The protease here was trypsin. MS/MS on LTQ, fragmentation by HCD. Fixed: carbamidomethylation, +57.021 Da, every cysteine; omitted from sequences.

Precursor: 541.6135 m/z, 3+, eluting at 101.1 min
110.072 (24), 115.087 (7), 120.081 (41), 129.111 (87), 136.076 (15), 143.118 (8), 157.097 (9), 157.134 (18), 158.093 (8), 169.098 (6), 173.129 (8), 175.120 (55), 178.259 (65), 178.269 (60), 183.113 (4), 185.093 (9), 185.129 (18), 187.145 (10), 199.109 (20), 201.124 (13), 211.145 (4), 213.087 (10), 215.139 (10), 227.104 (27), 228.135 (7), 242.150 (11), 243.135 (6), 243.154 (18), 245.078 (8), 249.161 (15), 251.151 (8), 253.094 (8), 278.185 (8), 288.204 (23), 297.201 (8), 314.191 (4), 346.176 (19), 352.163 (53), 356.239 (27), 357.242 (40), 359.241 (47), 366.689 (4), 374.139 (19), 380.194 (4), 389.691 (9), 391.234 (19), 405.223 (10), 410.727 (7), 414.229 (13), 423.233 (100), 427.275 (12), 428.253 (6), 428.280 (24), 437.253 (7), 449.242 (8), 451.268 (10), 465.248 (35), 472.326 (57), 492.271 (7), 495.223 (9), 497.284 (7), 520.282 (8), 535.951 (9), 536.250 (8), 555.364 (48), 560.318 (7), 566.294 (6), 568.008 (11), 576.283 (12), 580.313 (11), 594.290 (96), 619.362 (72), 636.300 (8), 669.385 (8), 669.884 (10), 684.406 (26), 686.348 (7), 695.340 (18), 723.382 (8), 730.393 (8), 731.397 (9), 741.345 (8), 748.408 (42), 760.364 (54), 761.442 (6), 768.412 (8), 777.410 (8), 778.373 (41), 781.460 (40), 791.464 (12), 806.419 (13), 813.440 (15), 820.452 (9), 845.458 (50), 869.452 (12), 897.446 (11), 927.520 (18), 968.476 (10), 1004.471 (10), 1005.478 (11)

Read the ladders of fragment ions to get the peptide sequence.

Precursor record: m/z 541.6135 | charge 3+ | neutral mass 1621.819 Da.

With water plus a proton (19.018) as the starting point, the y ladder from the C-terminus reads:
y1 175.120: +156.102 = R
y2 288.204: +113.084 = L/I
y3 359.241: +71.037 = A
y4 472.326: +113.085 = L/I
y5 619.362: +147.036 = M(+15.99)
y6 748.408: +129.046 = E
y7 845.458: +97.050 = P
Last y ion to whole peptide (MH+): 777.37 = a gap of unknown composition

b ladder, starting at 1.007 for a proton, read from the N-terminus:
b? 352.163: +351.156 = a gap of unknown composition
b? 465.248: +113.085 = L/I
b? 594.290: +129.042 = E
b? 778.373: +184.083 = a gap consistent with P + S
b? 1004.471: +226.098 = a gap consistent with E + P

What the steps support is (351.156 Da)LE(184.083 Da)PEM[Oxidation]LALR; they leave the rest open. I and L are not distinguished.

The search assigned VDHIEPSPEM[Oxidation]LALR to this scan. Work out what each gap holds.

351.156 = VDH (calculated 351.154)
184.083 = PS (calculated 184.085)
Its calculated mass is 1621.813 Da, and the precursor gives 1621.819.

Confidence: firm
Assigned peaks:
110.072  imm(H)
157.097  PS-CO internal
157.134  LA-CO internal
158.093  y1-NH3
175.120  y1
185.093  PS internal
185.129  LA internal
199.109  EP-CO internal
215.139  IE-CO internal
227.104  EP internal
243.135  IE internal
251.151  HI internal
253.094  DH internal
288.204  y2
346.176  b6 2+
352.163  b3
359.241  y3
374.139  PEM[Oxidation] internal
380.194  HIE internal
389.691  b7 2+
391.234  y7-CH4SO 2+
414.229  y7-H2O 2+
423.233  y7 2+
437.253  a4
465.248  b4
472.326  y4
495.223  DHIE internal
520.282  precursor-CH4SO 3+
555.364  y5-CH4SO
566.294  a5
576.283  b5-H2O
594.290  b5
619.362  y5
684.406  y6-CH4SO
730.393  y6-H2O
748.408  y6
760.364  b7-H2O
778.373  b7
781.460  y7-CH4SO
845.458  y7
1004.471  b9
1005.478  b9 isotope